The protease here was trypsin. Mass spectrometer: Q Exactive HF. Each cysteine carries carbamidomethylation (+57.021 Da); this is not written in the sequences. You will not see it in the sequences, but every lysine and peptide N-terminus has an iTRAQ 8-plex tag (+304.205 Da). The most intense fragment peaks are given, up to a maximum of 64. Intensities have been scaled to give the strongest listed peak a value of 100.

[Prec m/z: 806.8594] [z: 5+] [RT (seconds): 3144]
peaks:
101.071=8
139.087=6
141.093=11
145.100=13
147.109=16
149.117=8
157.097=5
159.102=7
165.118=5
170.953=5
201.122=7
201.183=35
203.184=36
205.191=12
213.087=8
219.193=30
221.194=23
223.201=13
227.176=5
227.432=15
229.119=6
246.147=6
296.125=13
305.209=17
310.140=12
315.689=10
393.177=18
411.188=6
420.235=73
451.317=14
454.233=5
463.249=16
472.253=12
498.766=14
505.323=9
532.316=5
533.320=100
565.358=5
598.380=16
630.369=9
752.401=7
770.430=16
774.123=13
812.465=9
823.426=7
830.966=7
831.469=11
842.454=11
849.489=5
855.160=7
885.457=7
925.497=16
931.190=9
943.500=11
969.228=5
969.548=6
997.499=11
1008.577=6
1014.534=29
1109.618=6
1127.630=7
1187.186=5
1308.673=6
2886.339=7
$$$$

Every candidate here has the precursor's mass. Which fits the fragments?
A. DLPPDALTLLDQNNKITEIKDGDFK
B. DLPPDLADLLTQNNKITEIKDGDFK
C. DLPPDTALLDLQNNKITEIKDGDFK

Candidate C. Tally of matched b and y ions: 11 for A, 10 for B and 13 for C.

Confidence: 99%
Fragment assignments: immonium Q (101.071); int LD-28 (201.122); int PD (213.087); int LL (227.176); int LD (229.119); intact tag (305.209); int PPD (310.140); int PPDT (411.188); b1 (420.235); y1 (451.317); a2 (505.323); b2 (533.320); y2 (598.380); b3 (630.369); y4 (770.430); y12^3 (774.123); y9^2 (830.966); y9^2 M+1 (831.469); b5 (842.454); y5 (885.457); b6-18 (925.497); b6 (943.500); b7 (1014.534); b8-18 (1109.618); b8 (1127.630)